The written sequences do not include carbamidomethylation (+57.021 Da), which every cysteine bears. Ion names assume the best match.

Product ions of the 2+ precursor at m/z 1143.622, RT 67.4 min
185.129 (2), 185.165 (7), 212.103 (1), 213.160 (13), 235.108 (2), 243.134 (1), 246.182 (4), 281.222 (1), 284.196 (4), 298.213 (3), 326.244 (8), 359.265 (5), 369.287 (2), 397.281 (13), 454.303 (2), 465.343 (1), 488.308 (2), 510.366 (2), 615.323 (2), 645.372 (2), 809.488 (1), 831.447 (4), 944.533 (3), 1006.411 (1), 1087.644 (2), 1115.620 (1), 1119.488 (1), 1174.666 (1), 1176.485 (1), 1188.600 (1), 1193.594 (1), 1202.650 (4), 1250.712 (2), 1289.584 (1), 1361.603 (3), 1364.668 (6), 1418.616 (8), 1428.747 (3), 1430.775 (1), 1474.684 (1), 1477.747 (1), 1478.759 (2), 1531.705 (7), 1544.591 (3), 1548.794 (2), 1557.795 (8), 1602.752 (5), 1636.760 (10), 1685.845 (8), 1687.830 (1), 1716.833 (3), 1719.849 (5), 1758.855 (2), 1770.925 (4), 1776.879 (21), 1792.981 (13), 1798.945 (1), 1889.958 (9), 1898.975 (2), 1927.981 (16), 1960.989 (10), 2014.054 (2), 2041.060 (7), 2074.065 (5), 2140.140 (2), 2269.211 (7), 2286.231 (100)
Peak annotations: {"185.129": "int. IA", "185.165": "a2", "213.160": "b2", "243.134": "int. LE", "246.182": "y2", "284.196": "int. VIA", "298.213": "int. IAL", "326.244": "b3", "359.265": "y3", "369.287": "a4", "397.281": "b4", "488.308": "y4", "510.366": "b5", "809.488": "b9", "1193.594": "y10", "1364.668": "y12", "1428.747": "b15", "1477.747": "y13", "1548.794": "y14", "1557.795": "b16", "1685.845": "b17", "1719.849": "y16", "1758.855": "y17-H2O", "1776.879": "y17", "1798.945": "b18", "1889.958": "y18", "1927.981": "b19", "1960.989": "y19", "2041.060": "b20", "2074.065": "y20", "2140.140": "b21", "2286.231": "precursor"}
Candidate: IVIALGGNALGNSPEEQLELVK + a sodium ion in place of a proton (+21.982 Da) (site open) - 90%
From protein: Carbamate kinase (yqeA, A0A0B7GV03)

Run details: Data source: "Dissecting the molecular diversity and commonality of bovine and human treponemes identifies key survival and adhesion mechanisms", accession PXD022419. Sample details: organism: Treponema phagedenis; material: cell pellet. The proteins were cleaved with trypsin. The data come from Q Exactive.